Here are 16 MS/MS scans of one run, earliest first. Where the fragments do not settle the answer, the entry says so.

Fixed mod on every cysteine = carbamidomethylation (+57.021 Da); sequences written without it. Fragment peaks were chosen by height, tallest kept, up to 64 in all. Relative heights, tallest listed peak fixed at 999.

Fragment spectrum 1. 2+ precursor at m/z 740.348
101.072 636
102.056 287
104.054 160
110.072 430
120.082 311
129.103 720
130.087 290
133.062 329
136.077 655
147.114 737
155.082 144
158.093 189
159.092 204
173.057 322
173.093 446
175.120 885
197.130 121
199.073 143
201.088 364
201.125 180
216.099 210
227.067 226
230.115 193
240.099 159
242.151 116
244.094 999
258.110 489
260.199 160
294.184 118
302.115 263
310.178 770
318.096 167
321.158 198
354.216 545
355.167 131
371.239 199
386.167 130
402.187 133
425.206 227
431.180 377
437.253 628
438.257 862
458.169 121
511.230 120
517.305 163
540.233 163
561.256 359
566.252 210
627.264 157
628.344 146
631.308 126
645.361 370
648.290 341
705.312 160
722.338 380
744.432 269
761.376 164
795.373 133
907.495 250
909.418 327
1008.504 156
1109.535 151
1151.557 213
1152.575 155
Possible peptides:
#1 AEQDEYVQEQIK, 0.90
Chemical formula: C63H98N16O25 | Matched intensity: 30% | Measured neutral mass: 1478.681 Da
Peak labels: 101.072 -> imm. Q | 102.056 -> imm. E | 129.103 -> y1-18 | 130.087 -> y1-17 | 136.077 -> imm. Y | 147.114 -> y1 | 173.093 -> a2 | 201.088 -> b2 | 260.199 -> y2 | 386.167 -> int(QEQ) | 517.305 -> y4 | 631.308 -> y10-18^2 | 645.361 -> y5 | 744.432 -> y6 | 907.495 -> y7 | 1151.557 -> y9

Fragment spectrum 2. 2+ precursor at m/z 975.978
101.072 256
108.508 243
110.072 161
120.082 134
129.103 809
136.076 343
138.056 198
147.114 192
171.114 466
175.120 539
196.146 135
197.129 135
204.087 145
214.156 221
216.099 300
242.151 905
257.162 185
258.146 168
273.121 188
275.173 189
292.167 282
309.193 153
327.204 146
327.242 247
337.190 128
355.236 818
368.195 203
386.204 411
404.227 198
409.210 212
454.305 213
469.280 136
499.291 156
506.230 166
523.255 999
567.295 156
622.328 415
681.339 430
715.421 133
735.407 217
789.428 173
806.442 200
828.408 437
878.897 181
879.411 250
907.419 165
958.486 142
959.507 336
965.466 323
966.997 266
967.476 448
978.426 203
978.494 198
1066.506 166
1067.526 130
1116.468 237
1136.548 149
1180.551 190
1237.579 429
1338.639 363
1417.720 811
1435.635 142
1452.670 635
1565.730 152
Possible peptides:
#1 LGSQINTGNTHFNYTQR, 0.99
Chemical formula: C83H127N27O28 | Matched intensity: 38% | Protein match: Aldehyde dehydrogenase (NAD(P)(+)) (ALD5, A0A1D8PGT5) | Organism: Candida albicans | Measured neutral mass: 1949.941 Da
Peak labels: 101.072 -> imm. Q | 110.072 -> imm. H | 120.082 -> imm. F | 136.076 -> imm. Y | 171.114 -> b2 | 175.120 -> y1 | 258.146 -> b3 | 273.121 -> int(GSQ) | 368.195 -> b4-18 | 386.204 -> b4 | 404.227 -> y3 | 499.291 -> b5 | 567.295 -> y4 | 681.339 -> y5 | 828.408 -> y6 | 965.466 -> y7 | 967.476 -> prec-17^2 | 1066.506 -> y8 | 1180.551 -> y9 | 1237.579 -> y10 | 1338.639 -> y11 | 1435.635 -> y12-17 | 1452.670 -> y12 | 1565.730 -> y13

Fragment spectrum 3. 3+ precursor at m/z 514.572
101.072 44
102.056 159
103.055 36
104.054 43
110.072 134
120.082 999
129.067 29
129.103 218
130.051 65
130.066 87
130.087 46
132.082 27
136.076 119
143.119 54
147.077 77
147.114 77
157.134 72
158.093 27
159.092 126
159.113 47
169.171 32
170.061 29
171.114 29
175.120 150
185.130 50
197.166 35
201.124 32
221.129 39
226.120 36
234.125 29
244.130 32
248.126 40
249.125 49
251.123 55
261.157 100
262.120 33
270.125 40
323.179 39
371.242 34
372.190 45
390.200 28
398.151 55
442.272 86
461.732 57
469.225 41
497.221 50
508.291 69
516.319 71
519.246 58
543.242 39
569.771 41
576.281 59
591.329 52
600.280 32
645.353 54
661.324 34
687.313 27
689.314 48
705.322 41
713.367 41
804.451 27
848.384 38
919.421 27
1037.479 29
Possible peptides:
#1 KMWNEFEWENK as its M+1 isotope, 0.98
Chemical formula: C71H97N17O20S | Matched intensity: 46% | Protein match: Coatomer subunit beta (SEC26, Q5A6M6) | Organism: Candida albicans | Measured neutral mass: 1540.694 Da (M+1 peak)
Peak labels: 102.056 -> imm. E | 104.054 -> imm. M | 120.082 -> imm. F | 129.103 -> y1-18 | 130.087 -> y1-17 | 147.114 -> y1 | 159.092 -> imm. W | 244.130 -> y2-17 | 261.157 -> y2 | 372.190 -> y3-18 | 390.200 -> y3 | 543.242 -> b4-17 | 576.281 -> y4 | 687.313 -> y5-18 | 689.314 -> b5 | 705.322 -> y5

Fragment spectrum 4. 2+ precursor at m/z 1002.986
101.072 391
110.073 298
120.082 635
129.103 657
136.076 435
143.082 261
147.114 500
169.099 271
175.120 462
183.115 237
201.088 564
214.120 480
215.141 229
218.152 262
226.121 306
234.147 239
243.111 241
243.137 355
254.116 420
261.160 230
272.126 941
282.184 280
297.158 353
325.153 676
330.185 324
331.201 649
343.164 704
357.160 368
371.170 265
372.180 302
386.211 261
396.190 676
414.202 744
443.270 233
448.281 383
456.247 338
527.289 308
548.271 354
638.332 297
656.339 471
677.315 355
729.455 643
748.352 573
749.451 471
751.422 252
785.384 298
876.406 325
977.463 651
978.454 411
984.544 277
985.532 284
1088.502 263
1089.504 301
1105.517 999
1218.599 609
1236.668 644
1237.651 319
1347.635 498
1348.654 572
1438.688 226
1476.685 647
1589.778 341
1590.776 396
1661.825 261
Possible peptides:
#1 EAAAALEEIQTQAENSEAK as its M+2 isotope, 0.99
Chemical formula: C82H135N23O35 | Matched intensity: 56% | Protein match: Cullin (CDC53, Q5AJB7) | Organism: Candida albicans | Measured neutral mass: 2003.957 Da (M+2 peak)
Peak labels: 101.072 -> imm. Q | 129.103 -> y1-18 | 143.082 -> int(AA) | 147.114 -> y1 | 201.088 -> b2 | 214.120 -> int(AAA) | 215.141 -> int(LE-28) | 218.152 -> y2 | 243.137 -> int(LE) | 254.116 -> b3-18 | 272.126 -> b3 | 325.153 -> b4-18 | 343.164 -> b4 | 372.180 -> int(LEE) | 396.190 -> b5-18 | 414.202 -> b5 | 527.289 -> b6 | 548.271 -> y5 | 677.315 -> y6 | 748.352 -> y7 | 876.406 -> y8 | 977.463 -> y9 | 1088.502 -> y10-17 | 1089.504 -> y10-17 isotope | 1105.517 -> y10 | 1218.599 -> y11 | 1347.635 -> y12 | 1438.688 -> b14-17 | 1476.685 -> y13 | 1589.778 -> y14 | 1590.776 -> y14 isotope

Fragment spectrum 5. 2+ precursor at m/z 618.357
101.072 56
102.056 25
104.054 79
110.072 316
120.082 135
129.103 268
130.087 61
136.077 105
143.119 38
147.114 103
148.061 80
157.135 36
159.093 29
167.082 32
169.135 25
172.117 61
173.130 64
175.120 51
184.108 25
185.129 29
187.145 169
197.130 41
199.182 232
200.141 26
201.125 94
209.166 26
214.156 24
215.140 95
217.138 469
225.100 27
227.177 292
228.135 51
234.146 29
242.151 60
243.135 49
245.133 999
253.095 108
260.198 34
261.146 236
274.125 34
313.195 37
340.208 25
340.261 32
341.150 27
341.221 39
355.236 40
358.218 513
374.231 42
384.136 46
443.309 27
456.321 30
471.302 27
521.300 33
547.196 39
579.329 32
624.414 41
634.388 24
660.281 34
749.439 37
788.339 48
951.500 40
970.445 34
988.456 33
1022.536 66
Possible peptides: unidentified
Measured neutral mass: 1234.699 Da

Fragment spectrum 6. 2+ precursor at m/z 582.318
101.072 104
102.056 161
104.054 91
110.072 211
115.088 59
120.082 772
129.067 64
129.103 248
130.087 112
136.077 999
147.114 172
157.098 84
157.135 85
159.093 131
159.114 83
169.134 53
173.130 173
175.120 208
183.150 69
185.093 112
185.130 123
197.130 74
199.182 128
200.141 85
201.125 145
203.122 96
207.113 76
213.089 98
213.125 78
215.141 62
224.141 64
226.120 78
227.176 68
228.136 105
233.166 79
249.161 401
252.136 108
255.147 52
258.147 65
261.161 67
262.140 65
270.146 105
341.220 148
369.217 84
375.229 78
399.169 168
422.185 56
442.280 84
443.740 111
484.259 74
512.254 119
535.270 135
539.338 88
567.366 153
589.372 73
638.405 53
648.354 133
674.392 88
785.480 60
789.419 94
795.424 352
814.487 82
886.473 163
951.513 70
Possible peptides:
#1 YLPDWLIDK as its M+1 isotope, 0.90
Chemical formula: C57H83N11O15 | Matched intensity: 34% | Protein match: Uncharacterized protein (CAALFM_C501710CA, A0A1D8PN78) | Organism: Candida albicans | Measured neutral mass: 1162.621 Da (M+1 peak)
Peak labels: 129.103 -> y1-18 | 130.087 -> y1-17 | 136.077 -> imm. Y | 147.114 -> y1 | 159.093 -> imm. W | 249.161 -> a2 | 262.140 -> y2 | 375.229 -> y3 | 399.169 -> int(PDW) | 443.740 -> y7^2 | 512.254 -> int(LPDW) | 674.392 -> y5 | 789.419 -> y6 | 886.473 -> y7

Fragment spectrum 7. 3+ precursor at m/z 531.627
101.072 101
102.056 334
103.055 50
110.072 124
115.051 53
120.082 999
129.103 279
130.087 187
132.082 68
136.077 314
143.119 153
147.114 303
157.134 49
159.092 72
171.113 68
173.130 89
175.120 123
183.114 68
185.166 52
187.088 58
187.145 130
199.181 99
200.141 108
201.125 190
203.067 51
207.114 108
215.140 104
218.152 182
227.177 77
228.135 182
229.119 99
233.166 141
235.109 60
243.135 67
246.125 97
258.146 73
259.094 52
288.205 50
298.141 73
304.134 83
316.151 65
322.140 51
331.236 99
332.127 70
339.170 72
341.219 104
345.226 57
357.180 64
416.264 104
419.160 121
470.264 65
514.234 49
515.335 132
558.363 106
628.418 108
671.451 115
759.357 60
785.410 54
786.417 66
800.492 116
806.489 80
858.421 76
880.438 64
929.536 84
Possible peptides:
#1 IDSFSIEELNLLAK as its M+1 isotope, 0.99
Chemical formula: C72H118N16O24 | Matched intensity: 50% | Protein match: GTP-binding protein (DRG1, Q5A779) | Organism: Candida albicans | Measured neutral mass: 1591.859 Da (M+1 peak)
Peak labels: 102.056 -> imm. E | 120.082 -> imm. F | 129.103 -> y1-18 | 130.087 -> y1-17 | 147.114 -> y1 | 200.141 -> y2-18 | 201.125 -> a2 | 218.152 -> y2 | 229.119 -> b2 | 298.141 -> b3-18 | 304.134 -> int(SFS-18) | 316.151 -> b3 | 322.140 -> int(SFS) | 331.236 -> y3 | 339.170 -> int(ELN-18) | 341.219 -> int(LNL) | 357.180 -> int(ELN) | 470.264 -> int(ELNL) | 558.363 -> y5 | 671.451 -> y6 | 800.492 -> y7 | 929.536 -> y8

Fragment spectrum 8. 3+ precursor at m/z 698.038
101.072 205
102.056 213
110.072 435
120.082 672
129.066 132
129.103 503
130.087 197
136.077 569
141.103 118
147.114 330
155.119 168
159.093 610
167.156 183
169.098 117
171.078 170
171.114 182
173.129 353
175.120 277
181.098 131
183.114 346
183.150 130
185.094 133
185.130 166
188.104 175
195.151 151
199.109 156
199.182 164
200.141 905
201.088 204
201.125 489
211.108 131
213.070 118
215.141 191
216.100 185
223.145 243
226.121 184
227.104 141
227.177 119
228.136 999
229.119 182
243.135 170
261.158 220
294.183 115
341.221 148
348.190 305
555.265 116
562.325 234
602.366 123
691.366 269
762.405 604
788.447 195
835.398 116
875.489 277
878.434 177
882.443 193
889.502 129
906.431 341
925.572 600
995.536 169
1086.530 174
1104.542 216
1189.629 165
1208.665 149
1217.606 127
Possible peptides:
#1 NLNLEQTAPTLIAETLSNK and a sodium ion in place of a proton (+21.982 Da), position not fixed by the fragments, 0.90
Protein match: Small ribosomal subunit protein mS29 (CAALFM_C602370CA, A0A1D8PPW1) | Organism: Candida albicans | Measured neutral mass: 2091.092 Da
Peak labels: 101.072 -> imm. Q | 102.056 -> imm. E | 129.103 -> y1-18 | 130.087 -> y1-17 | 147.114 -> y1 | 200.141 -> a2 | 211.108 -> b2-17 | 228.136 -> b2 | 261.158 -> y2 | 341.221 -> int(LNL) | 348.190 -> y3 | 562.325 -> y5 | 691.366 -> y6 | 762.405 -> y7 | 835.398 -> b7 | 875.489 -> y8 | 878.434 -> a8 | 906.431 -> b8 | 1086.530 -> b10-18 | 1104.542 -> b10

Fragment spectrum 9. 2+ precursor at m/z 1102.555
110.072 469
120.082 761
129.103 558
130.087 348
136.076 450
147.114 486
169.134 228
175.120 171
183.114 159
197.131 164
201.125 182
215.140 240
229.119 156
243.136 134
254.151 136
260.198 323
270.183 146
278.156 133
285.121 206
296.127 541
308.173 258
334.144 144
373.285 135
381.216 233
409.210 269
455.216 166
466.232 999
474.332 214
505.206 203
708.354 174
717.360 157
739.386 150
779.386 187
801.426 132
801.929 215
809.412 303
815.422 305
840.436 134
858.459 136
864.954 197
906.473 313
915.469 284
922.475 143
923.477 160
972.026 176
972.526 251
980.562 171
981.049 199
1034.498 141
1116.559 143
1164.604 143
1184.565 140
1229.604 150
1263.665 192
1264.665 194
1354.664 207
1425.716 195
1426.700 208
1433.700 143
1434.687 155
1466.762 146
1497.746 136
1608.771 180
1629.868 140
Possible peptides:
#1 LGHCESIEEIIIGEDTFLK as its M+1 isotope, 0.35
Measured neutral mass: 2203.095 Da (M+1 peak)
Peak labels: 110.072 -> imm. H | 120.082 -> imm. F | 129.103 -> y1-18 | 130.087 -> y1-17 | 147.114 -> y1 | 260.198 -> y2 | 308.173 -> b3 | 717.360 -> b13-18^2 | 809.412 -> y7 | 922.475 -> y8 | 923.477 -> y8 isotope | 1433.700 -> b13-18

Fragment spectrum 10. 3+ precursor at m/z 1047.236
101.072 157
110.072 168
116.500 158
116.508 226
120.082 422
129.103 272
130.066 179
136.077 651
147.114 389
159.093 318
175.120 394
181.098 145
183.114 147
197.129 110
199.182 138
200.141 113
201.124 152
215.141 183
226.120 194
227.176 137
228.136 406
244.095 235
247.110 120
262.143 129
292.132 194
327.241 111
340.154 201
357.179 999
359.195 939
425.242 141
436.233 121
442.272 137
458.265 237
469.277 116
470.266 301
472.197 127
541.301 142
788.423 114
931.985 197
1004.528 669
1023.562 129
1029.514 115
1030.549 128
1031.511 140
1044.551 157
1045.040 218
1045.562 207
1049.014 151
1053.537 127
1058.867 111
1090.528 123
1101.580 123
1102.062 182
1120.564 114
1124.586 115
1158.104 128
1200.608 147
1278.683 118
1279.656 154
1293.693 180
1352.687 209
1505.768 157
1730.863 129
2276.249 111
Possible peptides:
#1 LNEILAGLINPQPQSHQDGSLGLATLVPDK as its M+1 isotope, 0.90
Chemical formula: C138H228N38O45 | Matched intensity: 43% | Protein match: Vacuolar protein sorting-associated protein 45 (CAALFM_C603300CA, A0A1D8PQ45) | Organism: Candida albicans | Measured neutral mass: 3138.686 Da (M+1 peak)
Peak labels: 101.072 -> imm. Q | 110.072 -> imm. H | 129.103 -> y1-18 | 147.114 -> y1 | 200.141 -> a2 | 228.136 -> b2 | 262.143 -> y2 | 340.154 -> b3-17 | 357.179 -> b3 | 359.195 -> y3 | 425.242 -> int(LVPD) | 442.272 -> a4 | 458.265 -> y4 | 470.266 -> b4 | 931.985 -> y18^2 | 1004.528 -> b19-18^2 | 1044.551 -> y20^2 | 1101.580 -> y21^2 | 1158.104 -> y22^2 | 1278.683 -> y25^2

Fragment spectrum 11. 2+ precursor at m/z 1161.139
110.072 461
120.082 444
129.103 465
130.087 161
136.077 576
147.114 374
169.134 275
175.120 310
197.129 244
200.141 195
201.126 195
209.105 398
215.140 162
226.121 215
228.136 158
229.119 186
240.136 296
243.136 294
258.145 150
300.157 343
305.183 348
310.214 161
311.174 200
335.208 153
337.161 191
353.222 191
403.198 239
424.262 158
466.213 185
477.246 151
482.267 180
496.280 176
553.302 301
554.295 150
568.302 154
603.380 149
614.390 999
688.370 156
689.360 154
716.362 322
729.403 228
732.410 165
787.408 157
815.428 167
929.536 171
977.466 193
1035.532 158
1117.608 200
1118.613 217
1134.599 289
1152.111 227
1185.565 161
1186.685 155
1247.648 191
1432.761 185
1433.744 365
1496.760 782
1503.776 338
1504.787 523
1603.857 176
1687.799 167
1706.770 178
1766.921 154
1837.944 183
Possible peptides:
#1 HAQLEQTNLVNQVIELTLEK as its M+1 isotope, 0.85
Chemical formula: C101H170N28O34 | Matched intensity: 20% | Protein match: Chromatin structure-remodeling complex protein RSC8 (RSC8, A0A1D8PFW3) | Organism: Candida albicans | Measured neutral mass: 2320.263 Da (M+1 peak)
Peak labels: 110.072 -> imm. H | 129.103 -> y1-18 | 130.087 -> y1-17 | 147.114 -> y1 | 209.105 -> b2 | 258.145 -> y2-18 | 337.161 -> b3 | 603.380 -> y5 | 732.410 -> y6 | 1035.532 -> b9 | 1134.599 -> b10 | 1152.111 -> prec-17^2 | 1186.685 -> y10

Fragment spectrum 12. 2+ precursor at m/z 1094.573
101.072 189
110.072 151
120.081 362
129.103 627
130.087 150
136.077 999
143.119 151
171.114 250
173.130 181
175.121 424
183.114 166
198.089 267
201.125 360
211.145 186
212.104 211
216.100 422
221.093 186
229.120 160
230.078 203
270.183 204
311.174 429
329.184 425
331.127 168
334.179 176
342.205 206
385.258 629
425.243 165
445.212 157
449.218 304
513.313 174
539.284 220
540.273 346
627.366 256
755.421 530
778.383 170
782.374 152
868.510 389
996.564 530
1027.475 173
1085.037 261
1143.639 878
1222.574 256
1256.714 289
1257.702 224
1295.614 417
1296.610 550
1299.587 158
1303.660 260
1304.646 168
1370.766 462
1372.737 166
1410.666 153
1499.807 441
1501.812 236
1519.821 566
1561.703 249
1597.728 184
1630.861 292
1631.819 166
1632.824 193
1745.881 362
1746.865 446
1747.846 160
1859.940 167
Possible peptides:
#1 QSLLDMENLFQLQNQPIR as its M+1 isotope, 0.99
Chemical formula: C95H155N27O30S | Matched intensity: 52% | Protein match: Iron-sulfur clusters transporter ATM1, mitochondrial (ATM1, Q59R09) | Organism: Candida albicans | Measured neutral mass: 2187.131 Da (M+1 peak)
Peak labels: 101.072 -> a1 | 120.081 -> imm. F | 173.130 -> int(SL-28) | 175.121 -> y1 | 183.114 -> int(SL-18) | 198.089 -> b2-18 | 201.125 -> int(SL) | 211.145 -> int(PI) | 216.100 -> b2 | 229.120 -> int(LD) | 311.174 -> b3-18 | 329.184 -> b3 | 342.205 -> int(LLD) | 385.258 -> y3 | 425.243 -> b4-17 | 513.313 -> y4 | 539.284 -> b5-18 | 540.273 -> b5-17 | 627.366 -> y5 | 755.421 -> y6 | 868.510 -> y7 | 996.564 -> y8 | 1027.475 -> b9-17 | 1143.639 -> y9 | 1256.714 -> y10 | 1370.766 -> y11 | 1499.807 -> y12 | 1630.861 -> y13 | 1745.881 -> y14

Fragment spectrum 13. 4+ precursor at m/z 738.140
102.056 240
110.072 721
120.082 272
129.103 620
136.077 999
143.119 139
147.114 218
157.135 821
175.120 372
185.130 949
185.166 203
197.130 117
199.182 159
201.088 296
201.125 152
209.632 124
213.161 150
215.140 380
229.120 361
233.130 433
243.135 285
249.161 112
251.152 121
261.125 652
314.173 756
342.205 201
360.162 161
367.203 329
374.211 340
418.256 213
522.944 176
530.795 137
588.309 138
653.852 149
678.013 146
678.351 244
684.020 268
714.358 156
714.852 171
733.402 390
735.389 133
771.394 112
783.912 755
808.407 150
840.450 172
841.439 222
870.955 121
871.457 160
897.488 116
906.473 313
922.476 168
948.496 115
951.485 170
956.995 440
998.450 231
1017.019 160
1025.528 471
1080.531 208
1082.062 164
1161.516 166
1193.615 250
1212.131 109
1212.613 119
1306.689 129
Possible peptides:
#1 LAEIVEMIHTASLLHDDVIDLSDSRR as its M+1 isotope, 0.99
Chemical formula: C126H210N36O43S | Matched intensity: 56% | Protein match: Trans-hexaprenyltranstransferase (CAALFM_CR00570WA, A0A1D8PRR4) | Organism: Candida albicans | Measured neutral mass: 2948.531 Da (M+1 peak)
Peak labels: 102.056 -> imm. E | 110.072 -> imm. H | 157.135 -> a2 | 175.120 -> y1 | 185.130 -> b2 | 185.166 -> int(IV-28) | 201.088 -> int(AE) | 201.125 -> int(SL) | 209.632 -> y3^2 | 213.161 -> int(IV) | 215.140 -> int(EI-28) | 229.120 -> int(VE) | 243.135 -> int(EI) | 251.152 -> int(IH) | 314.173 -> b3 | 342.205 -> int(EIV) | 360.162 -> int(VEM) | 367.203 -> y6^2 | 418.256 -> y3 | 530.795 -> y9^2 | 588.309 -> y10^2 | 684.020 -> y18^3 | 714.358 -> y12^2 | 733.402 -> y6 | 808.407 -> y21^3 | 841.439 -> y22^3 | 870.955 -> y15^2 | 871.457 -> y15^2 isotope | 906.473 -> y16^2 | 956.995 -> y17^2 | 1017.019 -> y18-17^2 | 1025.528 -> y18^2 | 1082.062 -> y19^2

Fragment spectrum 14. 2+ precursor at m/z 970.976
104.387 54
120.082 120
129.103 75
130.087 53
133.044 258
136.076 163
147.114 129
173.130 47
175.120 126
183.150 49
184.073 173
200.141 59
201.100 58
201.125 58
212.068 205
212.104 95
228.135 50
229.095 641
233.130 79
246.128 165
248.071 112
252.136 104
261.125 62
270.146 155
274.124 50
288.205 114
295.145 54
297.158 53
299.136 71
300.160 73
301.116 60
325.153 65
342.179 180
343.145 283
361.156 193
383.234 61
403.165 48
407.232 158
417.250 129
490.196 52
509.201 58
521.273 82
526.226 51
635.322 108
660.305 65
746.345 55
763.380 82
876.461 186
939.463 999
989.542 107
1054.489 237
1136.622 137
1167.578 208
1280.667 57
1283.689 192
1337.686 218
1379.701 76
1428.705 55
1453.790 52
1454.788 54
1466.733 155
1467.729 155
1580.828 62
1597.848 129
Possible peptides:
#1 ISCIEGLIDPYFDELR as its M+1 isotope, 0.90
Chemical formula: C87H134N20O28S | Matched intensity: 45% | Measured neutral mass: 1939.937 Da (M+1 peak)
Peak labels: 120.082 -> imm. F | 133.044 -> imm. C(cam) | 136.076 -> imm. Y | 173.130 -> a2 | 175.120 -> y1 | 201.125 -> b2 | 288.205 -> y2 | 300.160 -> int(IEG) | 343.145 -> b3-18 | 361.156 -> b3 | 403.165 -> int(CIE) | 417.250 -> y3 | 490.196 -> int(SCIE) | 660.305 -> b6 | 939.463 -> y7 | 1054.489 -> y8 | 1167.578 -> y9 | 1280.667 -> y10 | 1337.686 -> y11 | 1466.733 -> y12 | 1467.729 -> y12 isotope

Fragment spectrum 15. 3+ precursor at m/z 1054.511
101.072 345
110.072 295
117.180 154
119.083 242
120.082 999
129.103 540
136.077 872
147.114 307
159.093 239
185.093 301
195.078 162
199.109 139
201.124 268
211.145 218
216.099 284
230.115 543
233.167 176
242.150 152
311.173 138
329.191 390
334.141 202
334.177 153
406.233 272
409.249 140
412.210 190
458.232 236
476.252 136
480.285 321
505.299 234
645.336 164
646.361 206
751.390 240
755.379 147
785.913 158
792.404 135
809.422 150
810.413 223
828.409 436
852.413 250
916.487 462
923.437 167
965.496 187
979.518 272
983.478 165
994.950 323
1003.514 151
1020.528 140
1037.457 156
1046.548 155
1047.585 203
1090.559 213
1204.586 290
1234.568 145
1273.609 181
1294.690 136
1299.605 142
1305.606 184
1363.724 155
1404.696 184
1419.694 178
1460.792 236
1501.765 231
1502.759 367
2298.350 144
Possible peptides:
#1 TQLDPSSVFEQFDYPSLNSSPWQVSTAK as its M+3 isotope, 0.90
Chemical formula: C142H208N34O48 | Matched intensity: 52% | Protein match: Calnexin (CAALFM_C404090CA, A0A1D8PM03) | Organism: Candida albicans | Measured neutral mass: 3160.511 Da (M+3 peak)
Peak labels: 101.072 -> imm. Q | 120.082 -> imm. F | 129.103 -> y1-18 | 136.077 -> imm. Y | 147.114 -> y1 | 159.093 -> imm. W | 185.093 -> int(PS) | 201.124 -> y2-17 | 230.115 -> b2 | 242.150 -> int(QL) | 334.177 -> int(SVF) | 406.233 -> y4 | 458.232 -> b4 | 505.299 -> y5 | 751.390 -> y14^2 | 810.413 -> b8-18 | 828.409 -> b8 | 916.487 -> y8 | 1003.514 -> y9 | 1090.559 -> y10 | 1204.586 -> y11 | 1404.696 -> y13 | 1501.765 -> y14 | 1502.759 -> y14 isotope

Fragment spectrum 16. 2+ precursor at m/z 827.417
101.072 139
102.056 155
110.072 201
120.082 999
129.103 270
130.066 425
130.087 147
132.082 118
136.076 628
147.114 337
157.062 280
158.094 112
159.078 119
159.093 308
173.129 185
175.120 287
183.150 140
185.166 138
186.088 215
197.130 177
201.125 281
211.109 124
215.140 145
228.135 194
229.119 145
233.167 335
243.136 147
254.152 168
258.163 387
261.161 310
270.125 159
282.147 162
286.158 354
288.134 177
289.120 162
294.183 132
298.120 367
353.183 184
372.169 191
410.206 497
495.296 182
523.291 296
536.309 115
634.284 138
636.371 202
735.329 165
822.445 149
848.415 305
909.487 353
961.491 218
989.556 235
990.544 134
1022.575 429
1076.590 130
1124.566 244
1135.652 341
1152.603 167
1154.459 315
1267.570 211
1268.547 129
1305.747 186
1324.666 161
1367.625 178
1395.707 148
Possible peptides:
#1 EWGQYGPWIELFK as its M+1 isotope, 0.70
Measured neutral mass: 1652.819 Da (M+1 peak)
Peak labels: 101.072 -> imm. Q | 102.056 -> a1 | 120.082 -> imm. F | 129.103 -> y1-18 | 130.087 -> y1-17 | 136.076 -> imm. Y | 147.114 -> y1 | 159.093 -> imm. W | 288.134 -> a2 | 294.183 -> y2 | 298.120 -> b2-18 | 372.169 -> int(WGQ) | 536.309 -> y4 | 989.556 -> y8 | 1152.603 -> y9

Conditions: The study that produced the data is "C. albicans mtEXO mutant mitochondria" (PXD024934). The specimen is from Candida albicans. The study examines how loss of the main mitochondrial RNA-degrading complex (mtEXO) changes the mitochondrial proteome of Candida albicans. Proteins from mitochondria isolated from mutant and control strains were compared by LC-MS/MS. Isolated mitochondria; filter-aided sample preparation with trypsin digestion on 30 kDa spin filters; LC-MS/MS on an LTQ Orbitrap Elite. Recorded for this sample: material: isolated mitochondria; extract: FASP trypsin digest. Digestion: trypsin. Instrument: LTQ Orbitrap Elite; fragmentation: HCD.